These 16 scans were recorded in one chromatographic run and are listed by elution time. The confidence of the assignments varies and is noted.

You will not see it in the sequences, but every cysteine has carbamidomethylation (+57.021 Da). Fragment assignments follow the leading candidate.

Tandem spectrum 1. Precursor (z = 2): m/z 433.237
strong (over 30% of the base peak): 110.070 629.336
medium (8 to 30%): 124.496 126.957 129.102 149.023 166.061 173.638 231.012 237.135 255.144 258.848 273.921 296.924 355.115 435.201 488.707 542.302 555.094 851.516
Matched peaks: 110.070 (Imm-H), 237.135 (b2), 255.144 (y2-NH3), 542.302 (y5), 629.336 (y6)
Assignment: VHSGNVPR, probability 90%
Bonds covered: 2 of 7

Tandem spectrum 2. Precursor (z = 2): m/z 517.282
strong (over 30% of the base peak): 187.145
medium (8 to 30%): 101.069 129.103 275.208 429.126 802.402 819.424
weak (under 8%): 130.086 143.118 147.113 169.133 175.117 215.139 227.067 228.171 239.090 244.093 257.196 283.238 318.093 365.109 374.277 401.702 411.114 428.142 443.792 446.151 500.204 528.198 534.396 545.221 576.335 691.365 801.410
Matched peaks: 129.103 (y1-H2O), 130.086 (y1-NH3), 147.113 (y1), 187.145 (a2), 215.139 (b2), 228.171 (internal VK), 244.093 (internal QD), 257.196 (y2-H2O), 275.208 (y2), 318.093 (internal DSD), 374.277 (y3), 401.702 (y7-NH3++), 446.151 (internal QDSD), 576.335 (y5), 691.365 (y6), 801.410 (y7-H2O), 802.402 (y7-NH3), 819.424 (y7)
Assignment: TIQDSDVKK, probability 99%
Bonds covered: 6 of 8 | Protein: Molybdate ABC transporter substrate-binding protein (yvgL, A0A0B7GW14)

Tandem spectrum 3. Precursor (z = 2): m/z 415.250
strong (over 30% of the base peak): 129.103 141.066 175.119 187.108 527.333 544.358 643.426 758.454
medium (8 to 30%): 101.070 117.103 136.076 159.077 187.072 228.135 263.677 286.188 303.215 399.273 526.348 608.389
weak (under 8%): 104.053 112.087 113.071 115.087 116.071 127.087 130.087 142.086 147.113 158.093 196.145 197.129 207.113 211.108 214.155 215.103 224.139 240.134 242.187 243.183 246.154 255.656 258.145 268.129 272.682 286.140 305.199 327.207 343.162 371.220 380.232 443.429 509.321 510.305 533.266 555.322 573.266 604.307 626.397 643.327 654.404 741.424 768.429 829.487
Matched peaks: 101.070 (Imm-Q), 112.087 (Imm-R-NH3), 158.093 (y1-NH3), 159.077 (a2), 175.119 (y1), 187.072 (b2), 187.108 (internal DV-CO), 215.103 (internal DV), 228.135 (internal VQ), 242.187 (internal LK), 258.145 (a3), 268.129 (b3-H2O), 272.682 (y4++), 286.140 (b3), 286.188 (y2-NH3), 303.215 (y2), 343.162 (internal DVQ), 371.220 (y6-NH3++), 399.273 (y3-NH3), 526.348 (y4-H2O), 527.333 (y4-NH3), 544.358 (y4), 626.397 (y5-NH3), 643.426 (y5), 741.424 (y6-NH3), 758.454 (y6), 829.487 (p)
Assignment: ADVQLKR, probability 98%
Bonds covered: 5 of 6

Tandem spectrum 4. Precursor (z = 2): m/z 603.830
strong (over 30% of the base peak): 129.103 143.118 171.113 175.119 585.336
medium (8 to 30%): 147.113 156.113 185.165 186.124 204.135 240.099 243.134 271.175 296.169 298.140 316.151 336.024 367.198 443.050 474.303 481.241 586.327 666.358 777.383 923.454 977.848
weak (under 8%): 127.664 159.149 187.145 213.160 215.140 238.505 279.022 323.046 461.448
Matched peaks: 129.103 (y1-H2O), 143.118 (a2), 147.113 (y1), 171.113 (b2), 185.165 (internal VI-CO), 186.124 (y2-H2O), 204.135 (y2), 213.160 (internal VI), 215.140 (internal IE-CO), 243.134 (internal IE), 367.198 (y3), 481.241 (y4), 666.358 (y6), 777.383 (y7-NH3), 923.454 (y8)
Assignment: AVIEQGKNYGK, probability 99%
Bonds covered: 7 of 10 | Protein: Arginine--tRNA ligase (argS, A0AAE6IVN8)

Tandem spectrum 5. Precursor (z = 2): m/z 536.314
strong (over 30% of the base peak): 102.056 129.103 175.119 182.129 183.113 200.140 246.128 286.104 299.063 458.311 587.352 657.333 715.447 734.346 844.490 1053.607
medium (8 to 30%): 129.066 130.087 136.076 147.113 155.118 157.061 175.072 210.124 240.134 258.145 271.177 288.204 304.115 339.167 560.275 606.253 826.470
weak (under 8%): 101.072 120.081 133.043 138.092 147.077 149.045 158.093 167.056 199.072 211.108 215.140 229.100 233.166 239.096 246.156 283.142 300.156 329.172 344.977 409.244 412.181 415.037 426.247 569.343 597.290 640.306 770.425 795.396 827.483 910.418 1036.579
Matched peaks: 101.072 (a1), 102.056 (Imm-E), 158.093 (y1-NH3), 175.119 (y1), 200.140 (a2), 210.124 (b2-H2O), 211.108 (b2-NH3), 271.177 (y2-NH3), 288.204 (y2), 300.156 (internal EGI), 339.167 (b3-H2O), 458.311 (y4), 569.343 (y5-H2O), 587.352 (y5), 597.290 (b5-NH3), 715.447 (y6), 844.490 (y7)
Assignment: QVEKEGIIR, probability 99%
Bonds covered: 6 of 8

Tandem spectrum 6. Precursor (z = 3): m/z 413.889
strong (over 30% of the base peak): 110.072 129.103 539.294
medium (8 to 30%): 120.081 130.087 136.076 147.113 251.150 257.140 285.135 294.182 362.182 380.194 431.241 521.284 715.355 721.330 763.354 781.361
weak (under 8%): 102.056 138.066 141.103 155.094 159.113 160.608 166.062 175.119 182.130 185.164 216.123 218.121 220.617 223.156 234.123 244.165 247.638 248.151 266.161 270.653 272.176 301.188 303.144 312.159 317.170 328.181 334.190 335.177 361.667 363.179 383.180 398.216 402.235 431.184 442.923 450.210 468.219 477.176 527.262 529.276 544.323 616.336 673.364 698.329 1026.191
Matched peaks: 102.056 (Imm-E), 110.072 (Imm-H), 120.081 (Imm-F), 129.103 (y1-H2O), 130.087 (y1-NH3), 147.113 (y1), 216.123 (y3++), 248.151 (b2-H2O), 266.161 (b2), 294.182 (y2), 328.181 (y5-H2O++), 362.182 (internal ELH-H2O), 363.179 (b3-H2O), 380.194 (internal ELH), 398.216 (internal LHF), 431.241 (y3), 450.210 (b4-H2O), 468.219 (b4), 527.262 (internal ELHF), 544.323 (y4), 673.364 (y5)
Assignment: HKDSVELHFK, probability 99%
Bonds covered: 7 of 9 | Protein: Urocanate reductase (FUT82_04145, A0A0B7GRK1)

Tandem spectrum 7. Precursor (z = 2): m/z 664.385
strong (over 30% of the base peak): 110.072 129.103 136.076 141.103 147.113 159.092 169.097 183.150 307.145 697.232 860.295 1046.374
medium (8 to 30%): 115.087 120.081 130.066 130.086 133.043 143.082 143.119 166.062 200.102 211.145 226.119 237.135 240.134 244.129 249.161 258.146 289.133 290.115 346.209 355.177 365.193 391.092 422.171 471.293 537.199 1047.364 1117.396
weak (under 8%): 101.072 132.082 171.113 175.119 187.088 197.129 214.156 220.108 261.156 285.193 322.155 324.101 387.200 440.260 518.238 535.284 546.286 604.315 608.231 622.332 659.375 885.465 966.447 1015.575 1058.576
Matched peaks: 101.072 (Imm-Q), 115.087 (a2), 129.103 (y1-H2O), 130.086 (y1-NH3), 143.082 (b2), 147.113 (y1), 200.102 (b3), 258.146 (y2-NH3), 346.209 (y3), 546.286 (y5), 659.375 (y6), 1015.575 (y9)
Assignment: AAGLDKIIAEAQK, probability 90%
Bonds covered: 7 of 12
Another precursor seems to contribute: IPAWYCDDCK (2+, m/z 664.28): 211.145 (b2), 307.145 (y2), 422.171 (y3), 537.199 (y4), 697.232 (y5), 860.295 (y6), 1046.374 (y7)

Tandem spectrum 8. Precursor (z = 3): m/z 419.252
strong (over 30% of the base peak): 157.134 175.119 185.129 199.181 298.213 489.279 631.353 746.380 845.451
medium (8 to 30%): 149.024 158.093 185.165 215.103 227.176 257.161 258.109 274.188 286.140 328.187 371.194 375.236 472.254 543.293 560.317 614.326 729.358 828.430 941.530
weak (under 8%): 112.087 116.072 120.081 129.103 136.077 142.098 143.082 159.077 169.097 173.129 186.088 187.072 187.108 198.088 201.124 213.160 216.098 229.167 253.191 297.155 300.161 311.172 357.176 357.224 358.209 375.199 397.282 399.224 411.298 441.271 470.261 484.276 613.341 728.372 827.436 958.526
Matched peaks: 112.087 (Imm-R-NH3), 143.082 (internal AA), 157.134 (a2), 158.093 (y1-NH3), 159.077 (internal DA-CO), 173.129 (internal TV-CO), 175.119 (y1), 185.129 (b2), 185.165 (internal IV-CO), 186.088 (internal AN), 187.072 (internal DA), 187.108 (internal VD-CO), 198.088 (internal NT-H2O), 199.181 (internal II-CO), 201.124 (internal TV), 213.160 (internal IV), 215.103 (internal VD), 216.098 (internal NT), 227.176 (internal II), 257.161 (y2-NH3), 258.109 (internal DAA), 274.188 (y2), 286.140 (internal VDA), 298.213 (b3), 328.187 (internal IVD), 357.176 (internal VDAA), 357.224 (y3-H2O), 358.209 (y3-NH3), 375.236 (y3), 399.224 (internal IVDA), 411.298 (b4), 441.271 (internal IIVD), 472.254 (y4-NH3), 489.279 (y4), 543.293 (y5-NH3), 560.317 (y5), 613.341 (y6-H2O), 614.326 (y6-NH3), 631.353 (y6), 728.372 (y7-H2O), 729.358 (y7-NH3), 746.380 (y7), 827.436 (y8-H2O), 828.430 (y8-NH3), 845.451 (y8), 958.526 (y9)
Assignment: AIIIVDAANTVR, probability 99%
Bonds covered: 10 of 11

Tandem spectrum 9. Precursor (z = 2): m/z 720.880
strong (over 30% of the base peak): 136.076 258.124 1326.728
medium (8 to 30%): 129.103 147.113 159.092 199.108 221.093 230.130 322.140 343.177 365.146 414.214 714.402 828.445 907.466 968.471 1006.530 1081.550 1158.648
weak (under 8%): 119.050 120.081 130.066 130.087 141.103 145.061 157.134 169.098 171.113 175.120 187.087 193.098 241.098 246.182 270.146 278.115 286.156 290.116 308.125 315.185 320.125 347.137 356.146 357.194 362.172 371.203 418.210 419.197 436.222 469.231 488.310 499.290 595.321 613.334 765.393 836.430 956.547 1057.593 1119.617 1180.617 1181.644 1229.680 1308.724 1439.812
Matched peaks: 136.076 (Imm-Y), 175.120 (y1), 322.140 (b3), 765.393 (y6), 836.430 (y7), 907.466 (y8), 1006.530 (y9), 1119.617 (y10)
Assignment: SAYLVAAENAIYR, probability 99%
Bonds covered: 6 of 12 | Protein: Lipoprotein LPP20-like domain-containing protein (FUT82_13785, A0A0B7GUR4)
Another precursor seems to contribute: SGYGVWAIPATTKNPEEIVK (3+, m/z 720.72): 145.061 (b2), 147.113 (y1), 246.182 (y2), 308.125 (b3), 365.146 (b4), 488.310 (y4), 714.402 (y6), 828.445 (y7), 956.547 (y8), 1057.593 (y9), 1229.680 (y11), 1326.728 (y12), 1439.812 (y13)

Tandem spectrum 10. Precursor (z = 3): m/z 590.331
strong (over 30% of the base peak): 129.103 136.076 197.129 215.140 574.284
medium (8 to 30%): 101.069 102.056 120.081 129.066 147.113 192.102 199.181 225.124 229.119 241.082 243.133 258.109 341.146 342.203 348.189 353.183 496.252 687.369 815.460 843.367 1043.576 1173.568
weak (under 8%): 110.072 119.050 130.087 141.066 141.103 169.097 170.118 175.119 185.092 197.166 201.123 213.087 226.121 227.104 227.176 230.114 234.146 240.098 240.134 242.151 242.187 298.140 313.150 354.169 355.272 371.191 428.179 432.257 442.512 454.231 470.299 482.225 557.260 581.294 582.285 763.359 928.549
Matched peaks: 102.056 (a1), 129.103 (y1-H2O), 130.087 (y1-NH3), 147.113 (y1), 215.140 (a2), 225.124 (b2-H2O), 230.114 (y4-H2O++), 234.146 (y2), 243.133 (b2), 341.146 (internal PEN), 342.203 (internal IID), 348.189 (y3), 353.183 (b3-H2O), 354.169 (b3-NH3), 355.272 (internal IKI), 371.191 (b3), 428.179 (internal PENS), 454.231 (internal IPEN), 470.299 (internal IDIK), 482.225 (b4-H2O), 557.260 (y5-NH3), 574.284 (y5), 687.369 (y6), 815.460 (y7), 928.549 (y8), 1043.576 (y9)
Assignment: ELQEIIDIKIPENSK, probability 99%
Bonds covered: 10 of 14 | Protein: Transcription elongation factor GreA (greA, A0A0B7GV08)

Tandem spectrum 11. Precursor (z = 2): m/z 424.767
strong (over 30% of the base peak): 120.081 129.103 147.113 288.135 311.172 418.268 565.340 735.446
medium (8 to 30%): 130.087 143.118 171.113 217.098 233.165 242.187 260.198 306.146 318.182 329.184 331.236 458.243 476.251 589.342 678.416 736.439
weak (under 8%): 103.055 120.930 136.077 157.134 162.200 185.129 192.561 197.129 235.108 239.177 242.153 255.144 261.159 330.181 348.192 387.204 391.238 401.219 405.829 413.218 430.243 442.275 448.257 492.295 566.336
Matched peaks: 120.081 (Imm-F), 129.103 (y1-H2O), 130.087 (y1-NH3), 143.118 (a2), 147.113 (y1), 157.134 (internal AL-CO), 171.113 (b2), 185.129 (internal AL), 217.098 (internal FS-H2O), 233.165 (internal LF-CO), 235.108 (internal FS), 242.187 (y2-H2O), 260.198 (y2), 261.159 (internal LF), 288.135 (internal FSA-H2O), 306.146 (internal FSA), 318.182 (internal GLF), 330.181 (internal LFS-H2O), 331.236 (y3), 348.192 (internal LFS), 418.268 (y4), 565.340 (y5), 589.342 (b6), 678.416 (y6), 735.446 (y7)
Assignment: LGLFSALK, probability 99%
Bonds covered: 7 of 7 | Protein: tRNA-2-methylthio-N(6)-dimethylallyladenosine synthase (miaB, A0A0B7GV77)

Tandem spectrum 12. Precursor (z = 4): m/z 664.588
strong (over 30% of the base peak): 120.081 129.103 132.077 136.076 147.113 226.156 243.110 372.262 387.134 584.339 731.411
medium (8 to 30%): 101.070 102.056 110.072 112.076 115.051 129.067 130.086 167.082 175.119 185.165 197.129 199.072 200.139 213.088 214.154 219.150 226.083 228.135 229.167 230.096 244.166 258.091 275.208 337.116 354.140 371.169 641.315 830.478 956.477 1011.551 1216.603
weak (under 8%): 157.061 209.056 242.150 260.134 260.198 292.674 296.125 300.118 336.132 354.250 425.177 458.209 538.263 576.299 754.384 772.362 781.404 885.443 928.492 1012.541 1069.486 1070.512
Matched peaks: 101.070 (Imm-Q), 102.056 (Imm-E), 110.072 (Imm-H), 120.081 (Imm-F), 129.103 (y1-H2O), 130.086 (y1-NH3), 136.076 (Imm-Y), 147.113 (y1), 213.088 (internal PD), 214.154 (internal QI-CO), 226.083 (b2-NH3), 226.156 (internal PK), 230.096 (internal PC-CO), 242.150 (internal QI), 243.110 (b2), 258.091 (internal PC), 275.208 (y2), 292.674 (y5++), 354.140 (b3-NH3), 354.250 (y3-H2O), 371.169 (b3), 372.262 (y3), 387.134 (internal PCE), 425.177 (internal TEHG), 538.263 (b5-NH3), 584.339 (y5), 731.411 (y6), 772.362 (b7-NH3), 830.478 (y7), 885.443 (b8-NH3), 1216.603 (y10)
Assignment: NQQIAAYLTEHGIPCEVFPDPKK, probability 90%
Bonds covered: 9 of 22 | Protein: Histidine--tRNA ligase (hisS, A0AAE6M688)

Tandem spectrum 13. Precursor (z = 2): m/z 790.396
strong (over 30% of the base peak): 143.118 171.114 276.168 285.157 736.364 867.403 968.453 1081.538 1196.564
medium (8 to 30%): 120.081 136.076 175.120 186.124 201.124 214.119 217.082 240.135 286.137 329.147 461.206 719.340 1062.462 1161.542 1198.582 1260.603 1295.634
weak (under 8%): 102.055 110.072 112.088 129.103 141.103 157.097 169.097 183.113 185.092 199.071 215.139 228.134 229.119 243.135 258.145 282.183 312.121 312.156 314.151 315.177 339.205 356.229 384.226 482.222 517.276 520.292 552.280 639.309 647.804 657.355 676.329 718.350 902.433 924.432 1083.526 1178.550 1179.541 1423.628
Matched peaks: 102.055 (Imm-E), 112.088 (Imm-R-NH3), 120.081 (Imm-F), 143.118 (a2), 157.097 (internal PS-CO), 171.114 (b2), 175.120 (y1), 185.092 (internal PS), 186.124 (internal NV-CO), 201.124 (internal DL-CO), 214.119 (internal NV), 215.139 (internal LT), 228.134 (internal LN), 229.119 (internal DL), 276.168 (y2), 285.157 (b3), 329.147 (internal NVD), 356.229 (a4), 384.226 (b4), 461.206 (internal DLTM), 482.222 (b5-NH3), 552.280 (y4), 639.309 (y5), 718.350 (y6-H2O), 719.340 (y6-NH3), 736.364 (y6), 867.403 (y7), 968.453 (y8), 1081.538 (y9), 1178.550 (y10-H2O), 1179.541 (y10-NH3), 1196.564 (y10), 1295.634 (y11)
Assignment: GLNVDLTMPSFETR, probability 99%
Bonds covered: 11 of 13 | Protein: Chromosomal replication initiator protein DnaA (dnaA, A0A0B7GSL8)

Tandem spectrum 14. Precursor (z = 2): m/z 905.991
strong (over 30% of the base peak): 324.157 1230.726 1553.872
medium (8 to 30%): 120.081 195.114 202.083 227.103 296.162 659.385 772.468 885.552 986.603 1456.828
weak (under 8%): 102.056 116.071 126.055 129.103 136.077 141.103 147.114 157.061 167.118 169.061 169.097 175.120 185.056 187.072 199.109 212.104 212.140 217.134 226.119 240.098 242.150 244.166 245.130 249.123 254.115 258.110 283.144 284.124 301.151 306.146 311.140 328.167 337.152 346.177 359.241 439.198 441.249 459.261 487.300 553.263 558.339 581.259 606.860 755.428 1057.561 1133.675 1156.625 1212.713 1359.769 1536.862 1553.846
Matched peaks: 102.056 (a1), 120.081 (Imm-F), 141.103 (internal AP-CO), 167.118 (internal PP-CO), 169.061 (b2-H2O), 169.097 (internal AP), 175.120 (y1), 187.072 (b2), 195.114 (internal PP), 199.109 (internal PE-CO), 217.134 (internal PF-CO), 226.119 (internal GAP), 227.103 (internal PE), 240.098 (b3-H2O), 245.130 (internal PF), 249.123 (internal FT), 258.110 (b3), 301.151 (internal TAQ), 306.146 (internal PPE-H2O), 324.157 (internal PPE), 328.167 (internal PFT-H2O), 337.152 (b4-H2O), 346.177 (internal PFT), 359.241 (y3), 459.261 (internal PFTI), 487.300 (y4), 553.263 (a6), 558.339 (y5), 581.259 (b6), 606.860 (y11-H2O++), 659.385 (y6), 772.468 (y7), 885.552 (y8), 986.603 (y9), 1133.675 (y10), 1212.713 (y11-H2O), 1230.726 (y11), 1359.769 (y12), 1456.828 (y13), 1536.862 (y14-NH3), 1553.872 (y14)
Assignment: EGAPPEPFTIITAQAIR, probability 99%
Bonds covered: 14 of 16

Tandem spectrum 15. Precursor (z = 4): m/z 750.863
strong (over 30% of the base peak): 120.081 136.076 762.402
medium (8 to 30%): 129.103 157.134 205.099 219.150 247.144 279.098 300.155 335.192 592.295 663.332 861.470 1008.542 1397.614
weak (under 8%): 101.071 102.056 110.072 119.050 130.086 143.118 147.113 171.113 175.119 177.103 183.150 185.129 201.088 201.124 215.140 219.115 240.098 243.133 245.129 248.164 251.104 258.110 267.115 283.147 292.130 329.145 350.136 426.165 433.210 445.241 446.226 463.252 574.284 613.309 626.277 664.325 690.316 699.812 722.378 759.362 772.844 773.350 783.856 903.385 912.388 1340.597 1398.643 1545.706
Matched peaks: 101.071 (Imm-Q), 102.056 (Imm-E), 110.072 (Imm-H), 120.081 (Imm-F), 129.103 (y1-H2O), 130.086 (y1-NH3), 136.076 (Imm-Y), 143.118 (internal AV-CO), 147.113 (y1), 157.134 (a2), 171.113 (internal AV), 177.103 (internal GF-CO), 185.129 (b2), 201.088 (internal EA), 205.099 (internal GF), 215.140 (internal LE-CO), 219.150 (internal VF-CO), 240.098 (internal EQ-H2O), 243.133 (internal LE), 247.144 (internal VF), 248.164 (y2), 251.104 (internal YS), 258.110 (internal EQ), 279.098 (internal YD), 292.130 (internal SGF), 300.155 (b3), 329.145 (internal AEQ), 335.192 (y3), 350.136 (internal YDA), 426.165 (internal FYD), 433.210 (internal DAVF), 445.241 (y4-H2O), 446.226 (y4-NH3), 463.252 (y4), 574.284 (y5-H2O), 592.295 (y5), 663.332 (y6), 690.316 (b13-H2O++), 762.402 (y7), 772.844 (b14++), 861.470 (y8), 903.385 (b16-NH3++), 1008.542 (y9), 1340.597 (b12), 1397.614 (b13)
Assignment: LADLEAHPENYSGFYDAVFVVAEQSTK, probability 99%
Bonds covered: 14 of 26 | Protein: Lipoprotein (FUT82_14450, A0AAE6M8L7)

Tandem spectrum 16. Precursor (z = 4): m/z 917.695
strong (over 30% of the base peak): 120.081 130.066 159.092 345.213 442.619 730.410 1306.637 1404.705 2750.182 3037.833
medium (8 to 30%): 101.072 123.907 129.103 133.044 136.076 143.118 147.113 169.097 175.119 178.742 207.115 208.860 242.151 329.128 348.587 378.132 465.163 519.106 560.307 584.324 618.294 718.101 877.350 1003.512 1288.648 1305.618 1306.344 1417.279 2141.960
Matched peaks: 120.081 (Imm-F), 129.103 (y1-H2O), 133.044 (Imm-C(cam)), 136.076 (Imm-Y), 143.118 (a2), 147.113 (y1), 159.092 (Imm-W), 169.097 (internal PA), 242.151 (internal GLA), 329.128 (internal PAC), 345.213 (y3), 378.132 (internal FDD), 465.163 (internal SFDD), 560.307 (y6), 730.410 (y8), 1003.512 (y10), 1305.618 (b11), 1404.705 (b12)
Assignment: GIIETYDREVEVWSFDDIDVDPACIGLAGSPTK, probability 60%

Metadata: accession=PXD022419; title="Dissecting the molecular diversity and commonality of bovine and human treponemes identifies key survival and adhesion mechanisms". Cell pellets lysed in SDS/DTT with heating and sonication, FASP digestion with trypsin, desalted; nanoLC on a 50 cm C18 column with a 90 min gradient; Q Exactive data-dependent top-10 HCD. The digesting enzyme was trypsin. Tandem mass spectra were obtained on Q Exactive.